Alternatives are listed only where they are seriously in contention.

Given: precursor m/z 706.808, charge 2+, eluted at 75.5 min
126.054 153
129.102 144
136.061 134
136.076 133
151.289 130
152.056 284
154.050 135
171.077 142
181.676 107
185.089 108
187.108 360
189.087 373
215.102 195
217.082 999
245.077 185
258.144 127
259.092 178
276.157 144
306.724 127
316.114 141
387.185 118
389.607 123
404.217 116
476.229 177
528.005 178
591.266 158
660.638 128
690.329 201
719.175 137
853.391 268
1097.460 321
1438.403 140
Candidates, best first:
#1 SEVDEYVDAEEK (99%)
PTMs: none
Elemental formula: C59H89N13O27
Monoisotopic mass: 1411.5991 Da
Share of listed intensity explained: 66%
Source protein: Oxysterol binding protein (Osh7), putative (AFUA_2G03790, Q4WHY2)
Peptide ends: one end was not made by the enzyme
Explained peaks: 276.16 (y2) | 476.23 (y4) | 591.27 (y5) | 690.33 (y6) | 853.39 (y7) | 1097.46 (y9) | 217.08 (b2) | 129.10 (y1-H2O) | 258.14 (y2-H2O) | 387.19 (y3-H2O) | 189.09 (a2) | 187.11 (int VD-CO) | 215.10 (int VD) | 245.08 (int DE) | 259.09 (int EE) | 316.11 (int DAE) | 136.08 (Imm-Y)

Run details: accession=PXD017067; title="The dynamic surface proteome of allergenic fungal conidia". Sample conditions: strain: CEA10; material: resting conidia. Enzyme: trypsin. Spectrometer: Q Exactive.